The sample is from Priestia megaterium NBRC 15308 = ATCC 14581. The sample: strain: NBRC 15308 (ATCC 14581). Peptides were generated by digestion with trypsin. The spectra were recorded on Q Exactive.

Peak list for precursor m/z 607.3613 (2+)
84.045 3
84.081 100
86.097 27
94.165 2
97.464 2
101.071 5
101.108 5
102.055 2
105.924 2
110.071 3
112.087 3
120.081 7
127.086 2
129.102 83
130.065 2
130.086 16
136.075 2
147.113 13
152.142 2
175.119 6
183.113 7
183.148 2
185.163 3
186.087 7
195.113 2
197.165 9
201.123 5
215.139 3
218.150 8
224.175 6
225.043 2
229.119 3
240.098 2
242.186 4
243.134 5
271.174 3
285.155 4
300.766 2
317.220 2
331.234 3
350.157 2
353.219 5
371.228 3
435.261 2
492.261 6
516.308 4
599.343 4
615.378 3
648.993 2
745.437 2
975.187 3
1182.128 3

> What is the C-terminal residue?
Lysine (K)

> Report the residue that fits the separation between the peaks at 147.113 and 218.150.
Here the gap is 71.037, a match for alanine (A) with its residue mass of 71.037.

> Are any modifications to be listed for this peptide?
No, nothing to report.

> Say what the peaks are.
147.11 -> y1; 218.15 -> y2; 331.23 -> y3; 516.31 -> y5; 615.38 -> y6; 242.19 -> b2; 371.23 -> b3; 599.34 -> b5; 129.10 -> y1-H2O; 130.09 -> y1-NH3; 201.12 -> y2-NH3; 224.18 -> b2-H2O; 353.22 -> b3-H2O; 101.11 -> a1; 285.16 -> int(VGQ); 84.05 -> Imm-E-H2O; 84.08 -> Imm-K-NH3; 86.10 -> Imm-L/I; 101.07 -> Imm-Q; 102.06 -> Imm-E

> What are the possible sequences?
KLEVEVGQLAK, probability 0.99

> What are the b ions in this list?
b2, b3 and b5.